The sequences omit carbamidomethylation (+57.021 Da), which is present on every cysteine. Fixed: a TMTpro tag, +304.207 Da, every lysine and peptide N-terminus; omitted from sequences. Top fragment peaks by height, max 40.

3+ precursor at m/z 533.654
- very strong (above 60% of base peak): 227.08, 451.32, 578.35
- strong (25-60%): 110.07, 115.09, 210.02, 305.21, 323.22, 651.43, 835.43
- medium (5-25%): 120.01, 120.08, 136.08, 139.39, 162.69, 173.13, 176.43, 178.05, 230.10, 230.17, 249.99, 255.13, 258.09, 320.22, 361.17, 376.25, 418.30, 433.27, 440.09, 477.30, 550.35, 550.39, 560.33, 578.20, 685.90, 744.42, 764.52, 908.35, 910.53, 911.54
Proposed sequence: ATTPCITVK (99%)
Modified residues: only the fixed ones
Backbone bonds with an ion: 7 of 8
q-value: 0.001
Source protein: HECT-type E3 ubiquitin transferase (Hecw2, D4ADD3)
Residues: 152-160
Species: Rattus norvegicus
Labelled peaks: internal-PC-CO (230.10); internal-PC (258.09); whole tag (305.21); b1 (376.25); y1 (451.32); b2 (477.30); a3 (550.35); y2 (550.39); b3-H2O (560.33); b3 (578.35); y3 (651.43); y4 (764.52); b5 (835.43)

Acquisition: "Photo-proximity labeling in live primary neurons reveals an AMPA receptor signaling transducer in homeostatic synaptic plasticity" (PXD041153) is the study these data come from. The sample was sourced from Rattus norvegicus. Recorded for this sample: material: primary neurons. Protein cleavage by trypsin. Mass spectrometer: Orbitrap Exploris 480. Multiply charged fragments may be listed at their singly charged m/z, since the data were charge-deconvoluted.